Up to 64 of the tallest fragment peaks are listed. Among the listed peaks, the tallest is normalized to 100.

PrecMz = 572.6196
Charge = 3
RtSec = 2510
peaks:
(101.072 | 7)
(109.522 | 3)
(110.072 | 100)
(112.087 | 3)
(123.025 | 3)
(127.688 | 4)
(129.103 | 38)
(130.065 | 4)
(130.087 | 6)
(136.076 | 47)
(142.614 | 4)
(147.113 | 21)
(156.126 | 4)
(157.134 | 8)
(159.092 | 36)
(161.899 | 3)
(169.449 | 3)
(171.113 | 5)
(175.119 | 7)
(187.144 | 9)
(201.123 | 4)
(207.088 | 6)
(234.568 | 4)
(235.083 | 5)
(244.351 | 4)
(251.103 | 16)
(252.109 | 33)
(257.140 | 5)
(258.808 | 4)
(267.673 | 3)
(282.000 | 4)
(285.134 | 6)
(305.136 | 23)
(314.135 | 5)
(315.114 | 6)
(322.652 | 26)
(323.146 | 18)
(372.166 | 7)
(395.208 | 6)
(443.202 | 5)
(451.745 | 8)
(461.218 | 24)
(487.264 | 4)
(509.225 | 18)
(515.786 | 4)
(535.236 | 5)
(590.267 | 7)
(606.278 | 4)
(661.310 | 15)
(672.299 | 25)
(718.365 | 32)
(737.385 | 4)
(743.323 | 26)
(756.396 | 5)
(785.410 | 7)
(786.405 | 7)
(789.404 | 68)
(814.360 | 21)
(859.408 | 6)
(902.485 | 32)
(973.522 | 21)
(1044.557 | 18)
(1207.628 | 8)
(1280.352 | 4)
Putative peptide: HNAWYAALATRPGC[Carbamidomethyl]K
Conf.: 99%
Chemical formula: C76H114N24O20S
Theoretical neutral mass: 1714.8362 Da
Precursor error: +0.5 ppm
Matched intensity: 75%
Protein: Probable D-lactate dehydrogenase, mitochondrial (LDHD, Q86WU2)
Residues: 371-385
Measured neutral mass: 1714.837 Da
Fragment matches: 147.113 (y(1)), 461.218 (y(4)), 718.365 (y(6)), 789.404 (y(7)), 395.208 (y(7)++), 902.485 (y(8)), 451.745 (y(8)++), 973.522 (y(9)), 487.264 (y(9)++), 1044.557 (y(10)), 1207.628 (y(11)), 252.109 (b(2)), 323.146 (b(3)), 509.225 (b(4)), 672.299 (b(5)), 743.323 (b(6)), 372.166 (b(6)++), 814.360 (b(7)), 129.103 (y(1)-H2O), 130.087 (y(1)-NH3), 235.083 (b(2)-NH3), 305.136 (b(3)-H2O), 315.114 (int. PGC[Carbamidomethyl]), 110.072 (H immonium), 112.087 (R-NH3 immonium), 136.076 (Y immonium), 159.092 (W immonium)

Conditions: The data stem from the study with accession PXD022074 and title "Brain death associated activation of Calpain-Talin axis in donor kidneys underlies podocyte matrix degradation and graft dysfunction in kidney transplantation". Origin (species): Homo sapiens. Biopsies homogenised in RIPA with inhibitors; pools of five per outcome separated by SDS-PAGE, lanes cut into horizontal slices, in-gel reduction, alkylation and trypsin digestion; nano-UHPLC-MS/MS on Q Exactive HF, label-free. Recorded for this sample: run type: fraction series; material: kidney cortex biopsy, pooled; fraction: gel slice 14. Protease used: trypsin. These spectra were measured on Q Exactive HF.